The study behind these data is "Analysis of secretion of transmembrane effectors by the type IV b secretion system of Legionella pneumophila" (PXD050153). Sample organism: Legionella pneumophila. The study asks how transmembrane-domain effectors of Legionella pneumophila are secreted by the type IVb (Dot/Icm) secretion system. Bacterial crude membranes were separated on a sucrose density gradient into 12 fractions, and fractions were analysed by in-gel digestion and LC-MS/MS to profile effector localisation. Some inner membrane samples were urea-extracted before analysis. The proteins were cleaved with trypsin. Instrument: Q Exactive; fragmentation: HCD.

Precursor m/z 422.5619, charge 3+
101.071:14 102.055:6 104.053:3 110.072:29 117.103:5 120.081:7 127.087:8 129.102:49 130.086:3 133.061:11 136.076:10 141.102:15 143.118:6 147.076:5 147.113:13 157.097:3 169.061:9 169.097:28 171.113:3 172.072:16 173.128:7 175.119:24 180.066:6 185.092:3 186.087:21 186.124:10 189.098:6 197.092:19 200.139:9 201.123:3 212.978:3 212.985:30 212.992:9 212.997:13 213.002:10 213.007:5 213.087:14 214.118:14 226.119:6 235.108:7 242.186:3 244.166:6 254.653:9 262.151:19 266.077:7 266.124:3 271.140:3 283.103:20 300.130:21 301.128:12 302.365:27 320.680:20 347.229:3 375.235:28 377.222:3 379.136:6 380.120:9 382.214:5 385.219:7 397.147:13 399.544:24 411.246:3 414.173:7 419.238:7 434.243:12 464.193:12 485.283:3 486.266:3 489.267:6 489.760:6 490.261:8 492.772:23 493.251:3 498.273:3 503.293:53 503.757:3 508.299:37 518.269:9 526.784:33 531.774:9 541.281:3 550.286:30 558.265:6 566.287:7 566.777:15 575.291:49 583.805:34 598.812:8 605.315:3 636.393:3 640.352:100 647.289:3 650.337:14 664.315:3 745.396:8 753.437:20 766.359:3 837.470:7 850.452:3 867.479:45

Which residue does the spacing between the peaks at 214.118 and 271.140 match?
Gap: 57.022 | Match: glycine (G) | Residue mass: 57.021

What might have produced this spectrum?
VNGQNIHQLSR [secure, 99%]

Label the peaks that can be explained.
101.071: immonium Q
110.072: immonium H
172.072: internal NG
173.128: internal LS-CO
175.119: y1
186.087: internal GQ
186.124: a2
197.092: b2-NH3
201.123: internal LS
214.118: b2
262.151: y2
266.124: internal HQ
271.140: b3
300.130: internal NGQ
320.680: y5²⁺
375.235: y3
377.222: y6²⁺
414.173: internal NGQN
434.243: y7²⁺
485.283: y4-H2O
486.266: y4-NH3
489.267: y8-H2O²⁺
489.760: y8-NH3²⁺
493.251: internal QNIH
498.273: y8²⁺
503.293: y4
518.269: y9-NH3²⁺
526.784: y9²⁺
575.291: y10-NH3²⁺
583.805: y10²⁺
640.352: y5
753.437: y6
850.452: y7-NH3
867.479: y7

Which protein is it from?
ABC transporter ATP-binding protein (JBJ86_11145, A0AAN5T257), residues 64 to 74 (shared; other genes: 3).